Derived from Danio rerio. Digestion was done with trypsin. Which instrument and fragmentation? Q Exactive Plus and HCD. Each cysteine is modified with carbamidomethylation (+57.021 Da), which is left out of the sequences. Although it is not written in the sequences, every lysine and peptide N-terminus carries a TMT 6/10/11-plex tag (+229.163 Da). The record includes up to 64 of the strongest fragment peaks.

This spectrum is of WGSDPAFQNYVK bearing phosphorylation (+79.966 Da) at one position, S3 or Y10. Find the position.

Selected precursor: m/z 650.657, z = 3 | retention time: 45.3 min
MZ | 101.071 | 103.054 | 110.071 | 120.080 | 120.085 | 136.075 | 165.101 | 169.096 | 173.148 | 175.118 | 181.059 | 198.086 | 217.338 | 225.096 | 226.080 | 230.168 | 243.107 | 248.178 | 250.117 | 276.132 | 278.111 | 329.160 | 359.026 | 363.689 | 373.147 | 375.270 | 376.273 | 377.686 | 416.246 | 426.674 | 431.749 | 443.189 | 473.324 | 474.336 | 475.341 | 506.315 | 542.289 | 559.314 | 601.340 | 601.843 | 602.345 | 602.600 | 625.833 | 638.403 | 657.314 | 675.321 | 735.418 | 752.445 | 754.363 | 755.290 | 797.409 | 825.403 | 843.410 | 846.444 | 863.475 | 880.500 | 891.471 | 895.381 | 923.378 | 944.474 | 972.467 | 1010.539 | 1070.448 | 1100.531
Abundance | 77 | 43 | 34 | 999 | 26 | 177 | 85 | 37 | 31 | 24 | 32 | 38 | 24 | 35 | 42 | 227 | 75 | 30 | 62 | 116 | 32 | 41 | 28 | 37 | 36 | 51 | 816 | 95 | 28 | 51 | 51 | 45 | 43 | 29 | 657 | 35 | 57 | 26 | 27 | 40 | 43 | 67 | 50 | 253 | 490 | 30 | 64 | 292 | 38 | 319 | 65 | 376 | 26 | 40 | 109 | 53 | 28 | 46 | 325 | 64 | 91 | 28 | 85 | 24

Compatible with y4+ at 752.445, b4+ at 755.290 and b6+ at 923.378: S3. Not compatible: Y10. The modification is located at S3, i.e. WGS(+79.97)DPAFQNYVK.

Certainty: firm
Interpreted peaks: {"120.080": "imm(F)", "376.273": "y1+", "475.341": "y2+", "657.314": "b4-H3PO4+", "825.403": "b6-H3PO4+", "923.378": "b6+", "755.290": "b4+", "752.445": "y4+", "638.403": "y3+", "230.168": "tag ion", "136.075": "imm(Y)", "276.132": "int FQ", "863.475": "y5-NH3+", "972.467": "b7-H3PO4+", "1070.448": "b7+", "101.071": "imm(Q)", "243.107": "int QN", "735.418": "y4-NH3+", "250.117": "int NY-CO", "542.289": "b3-H3PO4+", "880.500": "y5+", "895.381": "a6+", "754.363": "b5-H3PO4+", "169.096": "int PA", "278.111": "int NY", "416.246": "b1+", "1010.539": "y6-NH3+", "1100.531": "b8-H3PO4+"}